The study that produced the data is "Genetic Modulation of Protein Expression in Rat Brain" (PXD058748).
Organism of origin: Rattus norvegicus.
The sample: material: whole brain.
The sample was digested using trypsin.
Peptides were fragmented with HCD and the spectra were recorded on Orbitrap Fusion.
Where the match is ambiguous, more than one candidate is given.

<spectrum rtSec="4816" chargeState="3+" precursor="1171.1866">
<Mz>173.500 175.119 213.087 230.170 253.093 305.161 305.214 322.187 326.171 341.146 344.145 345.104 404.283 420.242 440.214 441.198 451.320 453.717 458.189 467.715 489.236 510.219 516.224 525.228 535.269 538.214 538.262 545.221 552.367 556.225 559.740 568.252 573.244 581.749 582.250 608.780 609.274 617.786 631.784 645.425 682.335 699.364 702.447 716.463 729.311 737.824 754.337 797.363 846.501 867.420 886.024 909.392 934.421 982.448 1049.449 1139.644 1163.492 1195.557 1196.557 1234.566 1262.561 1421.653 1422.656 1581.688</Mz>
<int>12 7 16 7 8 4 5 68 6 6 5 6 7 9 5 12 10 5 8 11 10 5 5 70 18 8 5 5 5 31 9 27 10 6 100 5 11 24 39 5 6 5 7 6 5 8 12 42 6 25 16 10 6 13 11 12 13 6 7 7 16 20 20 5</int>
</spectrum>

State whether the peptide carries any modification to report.
Yes, the peptide carries a TMTpro tag on the N-terminus and carbamidomethylation on C15.

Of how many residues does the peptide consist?
27 residues in total.

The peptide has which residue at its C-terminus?
R (arginine).

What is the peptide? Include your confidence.
[+304.2071]-DDFDHDNVPDIDDIC[+57.0215]PENVDISETDFR
Certainty: high, 99%

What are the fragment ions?
175.119 -> y1, 213.087 -> internal PD, 253.093 -> internal DH, 305.161 -> y2-17, 305.214 -> tag ion, 322.187 -> y2, 326.171 -> internal PDI, 341.146 -> internal PEN, 344.145 -> internal DID, 420.242 -> b1, 440.214 -> internal PENV, 441.198 -> internal PDID, 458.189 -> internal ENVD, 467.715 -> b5^2, 516.224 -> b6-18^2, 525.228 -> b6^2, 535.269 -> b2, 538.262 -> y4, 556.225 -> internal PDIDD, 573.244 -> b7-18^2, 582.250 -> b7^2, 631.784 -> b8^2, 682.335 -> b3, 729.311 -> b10-17^2, 737.824 -> b10^2, 754.337 -> y6, 797.363 -> b4, 867.420 -> y7, 909.392 -> b13^2, 934.421 -> b5, 982.448 -> y8, 1049.449 -> b6, 1163.492 -> b7, 1195.557 -> y10, 1196.557 -> y10 13C, 1234.566 -> a8, 1262.561 -> b8, 1421.653 -> y12, 1422.656 -> y12 13C, 1581.688 -> y13

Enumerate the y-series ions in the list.
y1, y2, y4, y6, y7, y8, y10, y12 and y13.

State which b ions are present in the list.
b1, b2, b3, b4, b5, b6, b7, b8, b10 and b13.

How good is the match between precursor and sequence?
The deviation from the calculated m/z of 1171.1849 is +1.4 ppm.

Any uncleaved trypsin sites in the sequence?
The peptide contains none.